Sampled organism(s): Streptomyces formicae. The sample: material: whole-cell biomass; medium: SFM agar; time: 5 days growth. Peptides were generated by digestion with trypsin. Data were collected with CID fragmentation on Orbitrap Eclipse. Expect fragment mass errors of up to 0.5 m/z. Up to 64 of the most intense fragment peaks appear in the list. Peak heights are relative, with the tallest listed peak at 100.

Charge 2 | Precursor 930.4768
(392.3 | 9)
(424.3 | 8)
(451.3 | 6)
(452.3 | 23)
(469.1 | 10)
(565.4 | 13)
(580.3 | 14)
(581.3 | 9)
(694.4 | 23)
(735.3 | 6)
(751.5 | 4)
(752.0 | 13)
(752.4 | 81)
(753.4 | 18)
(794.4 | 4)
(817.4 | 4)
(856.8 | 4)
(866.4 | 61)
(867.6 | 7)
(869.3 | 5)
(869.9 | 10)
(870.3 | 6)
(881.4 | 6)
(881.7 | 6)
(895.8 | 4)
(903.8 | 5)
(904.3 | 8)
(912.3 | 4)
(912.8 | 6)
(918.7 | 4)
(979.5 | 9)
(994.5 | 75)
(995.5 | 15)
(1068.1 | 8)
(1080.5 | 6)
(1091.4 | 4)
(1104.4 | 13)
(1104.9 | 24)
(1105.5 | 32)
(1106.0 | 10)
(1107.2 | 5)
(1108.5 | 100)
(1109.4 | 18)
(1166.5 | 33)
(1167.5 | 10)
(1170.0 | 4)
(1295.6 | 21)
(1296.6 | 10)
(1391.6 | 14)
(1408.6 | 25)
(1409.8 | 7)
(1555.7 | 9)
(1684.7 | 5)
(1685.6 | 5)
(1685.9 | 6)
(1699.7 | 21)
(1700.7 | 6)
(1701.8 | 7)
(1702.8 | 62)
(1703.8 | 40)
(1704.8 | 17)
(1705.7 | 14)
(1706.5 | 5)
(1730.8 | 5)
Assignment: [TMTpro]-FLEGDLEPGEFFR 99%
Mods: a TMTpro tag on the N-terminus
Molecular formula: C81[13C]7H127N17[15N]2O25
Error: -1.9 ppm
Intensity explained: 60%
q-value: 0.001
From protein: Integral membrane protein (KY5_1752c, A0A291Q4R6)
Species: Streptomyces formicae
Order not fixed by the main ion series: P8-E10
Peak identities:
(392.3 | 9) ?
(424.3 | 8) a1
(451.3 | 6) y3-H2O
(452.3 | 23) b1
(469.1 | 10) y3
(565.4 | 13) b2
(580.3 | 14) y4-H2O
(581.3 | 9) ?
(694.4 | 23) b3
(735.3 | 6) y6-NH3
(751.5 | 4) b4
(752.0 | 13) ?
(752.4 | 81) y6
(753.4 | 18) y6 M+1
(794.4 | 4) ?
(817.4 | 4) ?
(856.8 | 4) ?
(866.4 | 61) b5
(867.6 | 7) b5 M+1
(869.3 | 5) ?
(869.9 | 10) ?
(870.3 | 6) ?
(881.4 | 6) y7
(881.7 | 6) ?
(895.8 | 4) ?
(903.8 | 5) ?
(904.3 | 8) ?
(912.3 | 4) ?
(912.8 | 6) ?
(918.7 | 4) ?
(979.5 | 9) b6
(994.5 | 75) y8
(995.5 | 15) y8 M+1
(1068.1 | 8) ?
(1080.5 | 6) a7
(1091.4 | 4) y9-H2O
(1104.4 | 13) ?
(1104.9 | 24) ?
(1105.5 | 32) ?
(1106.0 | 10) ?
(1107.2 | 5) ?
(1108.5 | 100) b7
(1109.4 | 18) ?
(1166.5 | 33) y10
(1167.5 | 10) y10 M+1
(1170.0 | 4) ?
(1295.6 | 21) y11
(1296.6 | 10) y11 M+1
(1391.6 | 14) b10
(1408.6 | 25) y12
(1409.8 | 7) y12 M+1
(1555.7 | 9) ?
(1684.7 | 5) ?
(1685.6 | 5) ?
(1685.9 | 6) b12
(1699.7 | 21) ?
(1700.7 | 6) ?
(1701.8 | 7) ?
(1702.8 | 62) ?
(1703.8 | 40) ?
(1704.8 | 17) ?
(1705.7 | 14) ?
(1706.5 | 5) ?
(1730.8 | 5) ?